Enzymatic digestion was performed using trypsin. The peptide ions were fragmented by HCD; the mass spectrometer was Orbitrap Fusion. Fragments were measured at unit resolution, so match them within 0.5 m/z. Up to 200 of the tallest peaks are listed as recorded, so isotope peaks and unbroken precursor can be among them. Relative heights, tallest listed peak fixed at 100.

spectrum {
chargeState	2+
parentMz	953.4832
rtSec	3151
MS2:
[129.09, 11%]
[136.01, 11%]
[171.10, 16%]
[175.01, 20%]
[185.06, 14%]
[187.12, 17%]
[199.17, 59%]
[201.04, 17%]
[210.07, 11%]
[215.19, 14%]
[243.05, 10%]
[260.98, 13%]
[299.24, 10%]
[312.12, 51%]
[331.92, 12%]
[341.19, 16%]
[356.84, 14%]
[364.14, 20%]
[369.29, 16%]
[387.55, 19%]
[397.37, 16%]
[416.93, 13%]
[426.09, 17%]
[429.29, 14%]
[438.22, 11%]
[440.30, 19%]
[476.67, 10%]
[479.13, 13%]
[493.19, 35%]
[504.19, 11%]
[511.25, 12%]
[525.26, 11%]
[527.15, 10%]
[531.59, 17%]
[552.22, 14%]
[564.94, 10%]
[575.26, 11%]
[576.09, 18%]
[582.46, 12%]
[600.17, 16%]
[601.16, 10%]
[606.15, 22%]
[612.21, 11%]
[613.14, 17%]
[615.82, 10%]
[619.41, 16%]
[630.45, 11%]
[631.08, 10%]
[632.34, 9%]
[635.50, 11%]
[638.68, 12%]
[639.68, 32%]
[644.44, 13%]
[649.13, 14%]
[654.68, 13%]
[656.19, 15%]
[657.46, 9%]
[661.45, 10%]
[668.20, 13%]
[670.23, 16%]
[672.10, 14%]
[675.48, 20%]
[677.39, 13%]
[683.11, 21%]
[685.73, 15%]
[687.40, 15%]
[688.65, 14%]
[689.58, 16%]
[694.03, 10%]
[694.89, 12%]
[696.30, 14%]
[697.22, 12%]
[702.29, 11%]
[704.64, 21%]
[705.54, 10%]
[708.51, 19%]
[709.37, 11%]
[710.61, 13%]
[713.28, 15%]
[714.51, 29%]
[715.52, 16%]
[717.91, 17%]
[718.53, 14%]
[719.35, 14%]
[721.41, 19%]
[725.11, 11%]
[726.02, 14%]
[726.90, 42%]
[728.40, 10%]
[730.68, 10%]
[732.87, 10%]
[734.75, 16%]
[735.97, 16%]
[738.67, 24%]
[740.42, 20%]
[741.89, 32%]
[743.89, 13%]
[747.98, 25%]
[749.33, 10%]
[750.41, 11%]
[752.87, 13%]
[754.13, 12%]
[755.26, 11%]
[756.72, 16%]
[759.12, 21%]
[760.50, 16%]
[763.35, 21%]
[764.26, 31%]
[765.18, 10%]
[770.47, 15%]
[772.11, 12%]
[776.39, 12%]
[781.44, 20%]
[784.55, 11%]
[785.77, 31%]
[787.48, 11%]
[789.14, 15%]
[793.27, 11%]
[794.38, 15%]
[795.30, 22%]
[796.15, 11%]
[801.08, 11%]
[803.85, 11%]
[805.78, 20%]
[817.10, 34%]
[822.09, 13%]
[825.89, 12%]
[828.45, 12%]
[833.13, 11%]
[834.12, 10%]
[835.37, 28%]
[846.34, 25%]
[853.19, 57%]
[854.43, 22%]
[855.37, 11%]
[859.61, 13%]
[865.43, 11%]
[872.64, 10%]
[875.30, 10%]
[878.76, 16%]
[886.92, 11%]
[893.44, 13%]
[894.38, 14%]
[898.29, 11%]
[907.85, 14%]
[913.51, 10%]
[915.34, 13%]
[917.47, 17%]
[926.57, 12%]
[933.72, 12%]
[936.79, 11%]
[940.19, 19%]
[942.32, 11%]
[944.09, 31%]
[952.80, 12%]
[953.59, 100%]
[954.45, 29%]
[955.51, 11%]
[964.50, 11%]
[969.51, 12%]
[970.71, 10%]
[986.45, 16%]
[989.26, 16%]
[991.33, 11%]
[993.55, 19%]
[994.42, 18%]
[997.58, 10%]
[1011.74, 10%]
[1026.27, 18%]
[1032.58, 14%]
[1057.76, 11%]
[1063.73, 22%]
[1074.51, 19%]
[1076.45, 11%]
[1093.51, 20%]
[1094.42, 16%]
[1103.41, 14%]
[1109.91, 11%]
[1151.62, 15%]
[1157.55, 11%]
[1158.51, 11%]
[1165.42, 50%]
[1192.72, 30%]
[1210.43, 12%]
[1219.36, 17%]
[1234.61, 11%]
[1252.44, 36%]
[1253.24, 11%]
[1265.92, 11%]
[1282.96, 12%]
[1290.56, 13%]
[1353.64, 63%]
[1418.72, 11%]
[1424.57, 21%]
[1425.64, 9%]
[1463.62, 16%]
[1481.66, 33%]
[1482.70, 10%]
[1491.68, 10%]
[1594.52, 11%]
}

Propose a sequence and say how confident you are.
VVIIGATSGDTGSAAIEGC[+57.0215]K (confidence 99%)

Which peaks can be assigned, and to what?
129.09 = y(1)-H2O; 171.10 = a(2); 199.17 = b(2); 312.12 = b(3); 364.14 = y(3); 397.37 = a(4); 493.19 = y(4); 525.26 = a(6); 606.15 = y(5); 677.39 = y(6); 770.47 = a(9); 835.37 = y(8); 913.51 = b(10); 993.55 = y(10); 1165.42 = y(12); 1252.44 = y(13); 1353.64 = y(14); 1424.57 = y(15); 1425.64 = y(15)+i; 1481.66 = y(16); 1482.70 = y(16)+i

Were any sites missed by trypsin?
No site was missed.

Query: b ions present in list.
b2, b3 and b10.

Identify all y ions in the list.
y3, y4, y5, y6, y8, y10, y12, y13, y14, y15 and y16.